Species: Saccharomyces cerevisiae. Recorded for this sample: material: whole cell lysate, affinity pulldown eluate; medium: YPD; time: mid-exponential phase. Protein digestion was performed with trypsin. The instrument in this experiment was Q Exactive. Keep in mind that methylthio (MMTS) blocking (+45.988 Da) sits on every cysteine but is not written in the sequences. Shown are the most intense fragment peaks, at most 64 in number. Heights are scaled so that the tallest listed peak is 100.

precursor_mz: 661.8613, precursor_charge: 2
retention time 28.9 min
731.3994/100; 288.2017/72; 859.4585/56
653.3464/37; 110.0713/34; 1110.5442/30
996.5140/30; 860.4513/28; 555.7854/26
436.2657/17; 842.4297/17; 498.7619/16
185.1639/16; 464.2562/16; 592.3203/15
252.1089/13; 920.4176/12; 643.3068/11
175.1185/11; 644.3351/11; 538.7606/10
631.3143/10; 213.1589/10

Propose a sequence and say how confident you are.
VLNHQGKEEIR
Probability: 99%

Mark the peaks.
731.3994: y6+ | 288.2017: y2+ | 859.4585: y7+ | 653.3464: p-NH3++ | 110.0713: immonium H | 1110.5442: y9+ | 996.5140: y8+ | 555.7854: y9++ | 436.2657: a4+ | 842.4297: y7-NH3+ | 498.7619: y8++ | 185.1639: a2+ | 464.2562: b4+ | 592.3203: b5+ | 252.1089: internal NH | 175.1185: y1+ | 213.1589: b2+

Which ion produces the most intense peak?
Peak m/z 731.3994 -> y6+: the last 6 residues (GKEEIR), charge 1+.